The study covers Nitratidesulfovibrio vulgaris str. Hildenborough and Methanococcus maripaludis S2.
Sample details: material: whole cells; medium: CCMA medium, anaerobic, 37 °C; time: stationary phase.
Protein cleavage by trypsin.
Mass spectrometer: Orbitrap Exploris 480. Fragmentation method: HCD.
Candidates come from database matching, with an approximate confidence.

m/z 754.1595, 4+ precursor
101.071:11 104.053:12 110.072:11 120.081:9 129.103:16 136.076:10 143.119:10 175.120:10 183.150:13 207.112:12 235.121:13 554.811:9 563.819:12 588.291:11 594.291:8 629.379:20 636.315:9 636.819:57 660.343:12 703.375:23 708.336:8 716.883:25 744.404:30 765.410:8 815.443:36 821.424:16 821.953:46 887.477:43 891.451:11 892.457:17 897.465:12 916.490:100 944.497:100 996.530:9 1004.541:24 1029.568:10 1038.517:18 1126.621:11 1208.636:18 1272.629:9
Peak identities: 175.120 y1 +R, 629.379 y5, 744.404 y6 +D, 815.443 y7 +A, 916.490 y8 +T, 1029.568 y9 +L, 1126.621 y10 +P, 563.819 y10++, 594.291 b5, 708.336 b6 +N, 821.424 b7 +L, 892.457 b8 +A, 660.343 b12++, 716.883 b13++ +I, 765.410 b14++ +P, 821.953 b15++ +I, 887.477 b16++ +M, 944.497 b17++ +N, 554.811 y10-H2O++, 101.071 imm. Q, 104.053 imm. M, 110.072 imm. H
Best match: DLDHLNLAVDGRIPIMNPLTADQNVLR - very high
Monoisotopic mass: 3012.5815 Da
Mass error: +9.1 ppm
Intensity explained: 66%
Bonds covered: 16 of 26
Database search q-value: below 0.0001
Protein match: Phenylalanine--tRNA ligase beta subunit (pheT, Q728S0)
Residues: 525-551
Organism: Nitratidesulfovibrio vulgaris
Neutral mass: 3012.609 Da